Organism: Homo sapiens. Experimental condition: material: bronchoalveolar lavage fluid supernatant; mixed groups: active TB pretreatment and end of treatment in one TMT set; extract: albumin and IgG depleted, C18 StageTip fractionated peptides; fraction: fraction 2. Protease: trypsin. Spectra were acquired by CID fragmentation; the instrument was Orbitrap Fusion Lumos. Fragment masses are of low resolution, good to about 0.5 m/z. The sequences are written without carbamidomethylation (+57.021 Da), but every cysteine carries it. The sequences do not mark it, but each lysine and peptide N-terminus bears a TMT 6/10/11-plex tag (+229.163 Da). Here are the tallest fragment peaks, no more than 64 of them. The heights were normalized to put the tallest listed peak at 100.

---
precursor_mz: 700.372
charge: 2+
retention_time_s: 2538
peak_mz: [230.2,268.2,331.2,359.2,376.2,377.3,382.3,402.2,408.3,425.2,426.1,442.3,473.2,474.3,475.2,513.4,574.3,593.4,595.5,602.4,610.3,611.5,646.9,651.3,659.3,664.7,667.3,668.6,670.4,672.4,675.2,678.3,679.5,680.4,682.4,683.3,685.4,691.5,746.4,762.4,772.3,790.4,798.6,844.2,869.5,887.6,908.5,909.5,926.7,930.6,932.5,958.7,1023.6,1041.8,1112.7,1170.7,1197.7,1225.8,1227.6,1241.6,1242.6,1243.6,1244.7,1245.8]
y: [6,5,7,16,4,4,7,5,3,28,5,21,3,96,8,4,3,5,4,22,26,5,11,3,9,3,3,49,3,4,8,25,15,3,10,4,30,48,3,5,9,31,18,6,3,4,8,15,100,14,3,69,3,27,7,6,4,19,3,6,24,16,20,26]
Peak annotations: {"a1": 331.2, "b1": 359.2, "y4-17": 425.2, "y4-17+i": 426.1, "y4": 442.3, "b2": 474.3, "b2+i": 475.2, "y5": 513.4, "a3": 574.3, "y6-17": 593.4, "b3": 602.4, "y6": 610.3, "y6+i": 611.5, "a4": 675.2, "b4-18": 685.4, "p-18^2": 691.5, "a5": 762.4, "b5-18": 772.3, "b5": 790.4, "y8": 798.6, "b6-18": 869.5, "b6": 887.6, "y9-18": 908.5, "y9-17": 909.5, "y9": 926.7, "a7": 930.6, "b7": 958.7, "y10-18": 1023.6, "y10": 1041.8, "b9": 1112.7, "a10": 1197.7, "b10": 1225.8}
Candidates:
#1 EDQTSPAPGLR: almost certain
Cleavages seen: 8 of 10; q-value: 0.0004; Species: Homo sapiens; Observed mass: 1398.729 Da